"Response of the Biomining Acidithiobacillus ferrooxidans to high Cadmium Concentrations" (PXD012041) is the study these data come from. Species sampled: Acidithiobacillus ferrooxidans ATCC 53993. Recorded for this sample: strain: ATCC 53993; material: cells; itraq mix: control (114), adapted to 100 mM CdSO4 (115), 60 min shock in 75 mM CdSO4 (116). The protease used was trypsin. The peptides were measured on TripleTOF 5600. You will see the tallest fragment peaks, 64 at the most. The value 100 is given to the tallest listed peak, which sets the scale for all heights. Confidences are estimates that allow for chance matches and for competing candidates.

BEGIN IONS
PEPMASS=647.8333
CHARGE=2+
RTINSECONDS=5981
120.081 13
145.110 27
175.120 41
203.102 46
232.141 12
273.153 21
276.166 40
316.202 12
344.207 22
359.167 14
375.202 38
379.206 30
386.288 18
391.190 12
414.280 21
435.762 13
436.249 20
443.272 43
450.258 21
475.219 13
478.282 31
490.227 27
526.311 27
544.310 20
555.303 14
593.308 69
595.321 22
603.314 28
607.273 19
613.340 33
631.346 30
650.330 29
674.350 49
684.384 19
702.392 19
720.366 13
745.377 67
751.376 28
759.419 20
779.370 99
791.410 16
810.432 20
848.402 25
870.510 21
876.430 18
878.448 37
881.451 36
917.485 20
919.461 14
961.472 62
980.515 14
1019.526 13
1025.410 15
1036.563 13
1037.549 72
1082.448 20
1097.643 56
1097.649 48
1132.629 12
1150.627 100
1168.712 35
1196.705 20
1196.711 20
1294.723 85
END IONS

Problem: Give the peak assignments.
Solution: [(203.10, "y2 +PS"), (232.14, "b1 +(+144.10)-S"), (379.21, "b2 +F"), (478.28, "b3 +V"), (593.31, "b4 +D"), (650.33, "b5 +G"), (779.37, "b6 +E"), (878.45, "b7 +V"), (961.47, "b8-H2O"), (751.38, "a6"), (120.08, "imm. F"), (145.11, "intact tag")]

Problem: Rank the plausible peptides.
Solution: (+144.10)-SFVDGEVTIPS
Conf.: 99%

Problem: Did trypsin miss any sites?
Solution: No site was missed.